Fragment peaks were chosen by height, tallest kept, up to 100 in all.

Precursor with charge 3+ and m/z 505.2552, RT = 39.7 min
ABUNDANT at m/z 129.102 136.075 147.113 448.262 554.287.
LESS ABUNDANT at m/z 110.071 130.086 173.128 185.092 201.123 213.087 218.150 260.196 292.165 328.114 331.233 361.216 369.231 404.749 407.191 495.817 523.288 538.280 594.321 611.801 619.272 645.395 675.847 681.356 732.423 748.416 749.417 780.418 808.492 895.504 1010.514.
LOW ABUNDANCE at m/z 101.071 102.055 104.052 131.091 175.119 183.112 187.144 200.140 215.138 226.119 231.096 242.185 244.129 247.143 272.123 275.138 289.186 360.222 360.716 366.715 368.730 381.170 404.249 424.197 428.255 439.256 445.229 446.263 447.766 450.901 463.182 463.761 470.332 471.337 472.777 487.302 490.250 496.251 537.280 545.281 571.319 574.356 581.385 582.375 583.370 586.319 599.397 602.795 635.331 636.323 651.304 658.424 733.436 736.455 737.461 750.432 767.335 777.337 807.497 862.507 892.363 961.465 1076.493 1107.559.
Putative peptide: YKDPDYSAKDLAK [very high]
Modifications: none; Monoisotopic mass: 1512.7460 Da; Measured neutral mass: 1512.744 Da
Interpreted peaks:
m/z 129.102: y1-H2O
m/z 130.086: y1-NH3
m/z 131.091: y1-NH3 isotope
m/z 136.075: Y immonium
m/z 147.113: y1
m/z 185.092: int DP-CO
m/z 200.140: y2-H2O
m/z 201.123: y2-NH3
m/z 213.087: int DP
m/z 218.150: y2
m/z 244.129: int KD
m/z 275.138: b2-NH3
m/z 292.165: b2
m/z 328.114: int DPD
m/z 331.233: y3
m/z 366.715: y7 2+
m/z 407.191: b3
m/z 446.263: y4
m/z 450.901: y12 3+
m/z 463.182: int PDYS
m/z 545.281: y10-H2O 2+
m/z 554.287: y10 2+
m/z 574.356: y5
m/z 602.795: y11-H2O 2+
m/z 611.801: y11 2+
m/z 619.272: b5
m/z 645.395: y6
m/z 675.847: y12 2+
m/z 732.423: y7
m/z 1010.514: y9
m/z 1107.559: y10
Likely also present: ETVSAYAAAK [z=2] - b2 231.096, y3 289.186, y4 360.222, y5 523.288, y6 594.321, y7 681.356, y8 780.418

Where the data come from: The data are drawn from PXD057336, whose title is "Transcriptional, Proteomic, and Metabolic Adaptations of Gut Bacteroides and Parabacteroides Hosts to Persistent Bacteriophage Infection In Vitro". Peptides were produced with trypsin as the protease. The instrument was Orbitrap Exploris 480, and the fragmentation method was HCD.